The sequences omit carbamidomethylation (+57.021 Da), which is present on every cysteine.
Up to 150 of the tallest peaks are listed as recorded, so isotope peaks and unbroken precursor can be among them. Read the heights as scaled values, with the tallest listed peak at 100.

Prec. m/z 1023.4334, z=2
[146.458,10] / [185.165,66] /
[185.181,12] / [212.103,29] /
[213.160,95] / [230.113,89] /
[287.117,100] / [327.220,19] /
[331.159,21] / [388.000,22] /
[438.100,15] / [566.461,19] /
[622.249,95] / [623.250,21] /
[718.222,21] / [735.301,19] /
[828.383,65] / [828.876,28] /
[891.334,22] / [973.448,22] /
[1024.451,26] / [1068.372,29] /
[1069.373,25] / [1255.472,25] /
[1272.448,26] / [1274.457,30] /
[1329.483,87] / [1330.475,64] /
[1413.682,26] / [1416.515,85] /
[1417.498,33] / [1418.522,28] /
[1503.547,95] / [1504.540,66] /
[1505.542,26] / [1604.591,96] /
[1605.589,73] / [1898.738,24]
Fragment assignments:
y2 +HM 287.117
y5 +GFM 622.249
y9 1068.372
y12 +GGF 1329.483
y13 +S 1416.515
y14 +S 1503.547
y15 +T 1604.591
b2 +VL 213.160
a2 185.165
TQ-H2O internal 212.103
TQ internal 230.113
TQT internal 331.159
y5 13C 623.250
y9 13C 1069.373
y12 13C 1330.475
y14 13C 1504.540
y14 13C2 1505.542
y15 13C 1605.589
Top hit: VLTQTSSGGFCGNDGFMHM, confident
Modifications: only the fixed ones | Chemical formula: C85H128N24O29S3 | Error: +4.0 ppm | Matched intensity: 70% | Bonds covered: 8 of 18 | Protein match: Aldehyde dehydrogenase family 3 member B1 (ALDH3B1, P43353) | Neutral mass: 2044.852 Da | Residues whose order the peaks leave open: V1-L2, T3-Q4, G8-F10, C11-D14, G15-M17, H18-M19

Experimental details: Species sampled: Homo sapiens. Sample details: material: peripheral blood mononuclear cell nuclear extract; treatment: none (nuclear proteome); extract: nuclear extract, FASP digest; method: label-free, SAX fractionation; fraction: SAX pH 6. Fragmentation = HCD.